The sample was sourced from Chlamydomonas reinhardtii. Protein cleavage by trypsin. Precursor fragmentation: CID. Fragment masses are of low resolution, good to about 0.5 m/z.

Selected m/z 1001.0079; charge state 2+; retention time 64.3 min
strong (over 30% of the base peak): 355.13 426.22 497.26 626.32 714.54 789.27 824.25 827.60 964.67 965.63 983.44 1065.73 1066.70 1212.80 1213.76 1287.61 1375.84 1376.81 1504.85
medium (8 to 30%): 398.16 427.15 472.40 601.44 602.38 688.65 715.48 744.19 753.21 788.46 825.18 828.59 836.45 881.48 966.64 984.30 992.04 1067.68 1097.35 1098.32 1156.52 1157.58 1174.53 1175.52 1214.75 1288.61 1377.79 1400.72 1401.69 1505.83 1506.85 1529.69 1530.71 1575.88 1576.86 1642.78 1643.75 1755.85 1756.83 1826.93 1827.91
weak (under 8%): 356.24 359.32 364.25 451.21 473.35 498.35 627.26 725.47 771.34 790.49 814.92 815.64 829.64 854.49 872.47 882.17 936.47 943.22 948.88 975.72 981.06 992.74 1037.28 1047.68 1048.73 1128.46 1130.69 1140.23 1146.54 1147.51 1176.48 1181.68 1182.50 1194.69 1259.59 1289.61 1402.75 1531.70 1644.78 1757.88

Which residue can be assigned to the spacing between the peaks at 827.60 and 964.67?
With a residue mass of 137.06, histidine (H) matches the gap of 137.07.

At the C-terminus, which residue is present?
Arginine, i.e. R.

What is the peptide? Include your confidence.
- [-17.0265]-QQDAAEYFTHLLELIAR	high, 99%

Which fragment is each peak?
355.13  b3
356.24  b3 iso1
359.32  y3
398.16  a4
426.22  b4
427.15  b4 iso1
472.40  y4
473.35  y4 iso1
497.26  b5
498.35  b5 iso1
601.44  y5
602.38  y5 iso1
626.32  b6
627.26  b6 iso1
688.65  y11++
714.54  y6
715.48  y6 iso1
744.19  y12-H2O++
753.21  y12++
771.34  b7-H2O
788.46  y13++
789.27  b7
824.25  y14++
827.60  y7
828.59  y7 iso1
881.48  y15++
936.47  b8
964.67  y8
965.63  y8 iso1
992.04  prec-H2O++
1047.68  y9-H2O
1065.73  y9
1066.70  y9 iso1
1146.54  a10
1156.52  b10-H2O
1157.58  b10-H2O iso1
1174.53  b10
1175.52  b10 iso1
1194.69  y10-H2O
1212.80  y10
1213.76  y10 iso1
1259.59  a11
1287.61  b11
1288.61  b11 iso1
1375.84  y11
1376.81  y11 iso1
1400.72  b12
1401.69  b12 iso1
1504.85  y12
1505.83  y12 iso1
1529.69  b13
1530.71  b13 iso1
1575.88  y13
1576.86  y13 iso1
1642.78  b14
1643.75  b14 iso1
1755.85  b15
1756.83  b15 iso1
1826.93  b16
1827.91  b16 iso1